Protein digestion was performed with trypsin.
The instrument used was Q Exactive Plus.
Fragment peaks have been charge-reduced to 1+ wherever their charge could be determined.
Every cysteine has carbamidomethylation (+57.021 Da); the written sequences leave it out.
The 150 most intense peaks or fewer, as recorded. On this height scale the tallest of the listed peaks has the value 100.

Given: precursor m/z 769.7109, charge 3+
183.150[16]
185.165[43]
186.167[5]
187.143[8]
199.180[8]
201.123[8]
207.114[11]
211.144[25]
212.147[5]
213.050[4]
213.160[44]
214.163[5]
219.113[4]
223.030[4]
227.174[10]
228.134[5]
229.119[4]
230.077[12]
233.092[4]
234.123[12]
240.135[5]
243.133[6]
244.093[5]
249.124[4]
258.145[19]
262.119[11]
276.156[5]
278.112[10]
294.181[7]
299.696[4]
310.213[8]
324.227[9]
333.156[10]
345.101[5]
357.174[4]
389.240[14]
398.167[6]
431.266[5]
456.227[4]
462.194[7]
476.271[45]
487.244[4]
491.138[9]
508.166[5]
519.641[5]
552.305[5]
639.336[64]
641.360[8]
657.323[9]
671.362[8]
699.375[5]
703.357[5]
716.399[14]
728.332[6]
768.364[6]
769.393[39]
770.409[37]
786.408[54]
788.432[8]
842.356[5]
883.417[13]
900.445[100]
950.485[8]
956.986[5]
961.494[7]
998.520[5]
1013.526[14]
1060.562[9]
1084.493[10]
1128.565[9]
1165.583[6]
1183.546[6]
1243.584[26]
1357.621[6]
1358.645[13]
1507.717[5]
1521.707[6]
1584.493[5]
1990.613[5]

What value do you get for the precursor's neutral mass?
2306.111 Da, obtained as 3 × (m/z − 1.00728).

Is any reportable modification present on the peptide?
The answer is no.

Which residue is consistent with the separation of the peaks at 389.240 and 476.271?
Peak-to-peak difference 87.031; matches serine (S), residue mass 87.032.

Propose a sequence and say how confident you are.
- VLIENFAYNDDLNFYSLEK: 99%

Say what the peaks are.
185.165 a2 | 186.167 a2+i | 199.180 int. LI-CO | 201.123 int. SL | 213.160 b2 | 214.163 b2+i | 219.113 int. FA | 227.174 int. LI | 228.134 int. LN | 229.119 int. DL | 230.077 int. ND | 234.123 int. NF-CO | 243.133 int. IE | 244.093 int. EN | 258.145 y2-H2O | 262.119 int. NF | 276.156 y2 | 278.112 int. YN | 333.156 int. NFA | 345.101 int. NDD | 357.174 int. IEN | 389.240 y3 | 476.271 y4 | 508.166 int. YNDD | 552.305 b5-NH3 | 639.336 y5 | 699.375 b6-NH3 | 716.399 b6 | 786.408 y6 | 883.417 y7-NH3 | 900.445 y7 | 950.485 b8 | 1013.526 y8 | 1128.565 y9 | 1243.584 y10 | 1357.621 y11 | 1521.707 b13